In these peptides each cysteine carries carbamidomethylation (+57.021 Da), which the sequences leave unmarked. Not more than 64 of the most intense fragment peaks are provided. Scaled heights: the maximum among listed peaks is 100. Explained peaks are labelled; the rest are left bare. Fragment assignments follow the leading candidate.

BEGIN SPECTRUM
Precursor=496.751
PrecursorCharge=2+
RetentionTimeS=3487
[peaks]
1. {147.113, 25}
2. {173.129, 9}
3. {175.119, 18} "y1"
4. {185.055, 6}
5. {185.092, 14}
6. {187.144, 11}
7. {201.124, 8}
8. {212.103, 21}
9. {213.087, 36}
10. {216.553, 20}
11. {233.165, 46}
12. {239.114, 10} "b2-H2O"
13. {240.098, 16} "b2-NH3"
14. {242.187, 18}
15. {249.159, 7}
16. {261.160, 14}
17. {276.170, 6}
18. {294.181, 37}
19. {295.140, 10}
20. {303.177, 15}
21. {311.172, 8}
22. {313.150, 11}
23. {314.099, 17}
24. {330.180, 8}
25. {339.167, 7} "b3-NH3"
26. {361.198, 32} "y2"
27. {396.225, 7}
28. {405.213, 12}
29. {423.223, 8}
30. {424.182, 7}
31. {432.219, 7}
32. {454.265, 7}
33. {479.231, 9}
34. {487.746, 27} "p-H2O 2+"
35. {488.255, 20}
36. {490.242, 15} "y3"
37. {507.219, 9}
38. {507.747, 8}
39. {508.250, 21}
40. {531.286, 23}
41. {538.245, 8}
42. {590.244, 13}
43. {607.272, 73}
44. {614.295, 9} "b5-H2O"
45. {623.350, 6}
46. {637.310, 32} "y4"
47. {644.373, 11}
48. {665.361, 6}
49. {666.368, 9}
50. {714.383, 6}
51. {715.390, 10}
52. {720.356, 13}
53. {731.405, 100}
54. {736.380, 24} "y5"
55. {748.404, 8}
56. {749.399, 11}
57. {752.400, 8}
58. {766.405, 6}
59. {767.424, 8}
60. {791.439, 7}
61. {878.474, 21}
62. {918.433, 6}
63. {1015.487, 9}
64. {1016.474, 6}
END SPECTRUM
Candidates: {"QQVFEWR": 0.99}
Modifications: none; Molecular formula: C46H65N13O12; Protein: Alpha-L-iduronidase (IDUA, A0AAA9TNQ4); Position in protein: 146-152; Order not fixed by the main ion series: none

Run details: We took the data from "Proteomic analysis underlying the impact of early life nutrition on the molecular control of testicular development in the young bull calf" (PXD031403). The sample originates from Bos taurus. The sample: material: testes parenchyma. The peptides come from proteins digested with trypsin. The peptide ions were fragmented by HCD; the mass spectrometer was Q Exactive.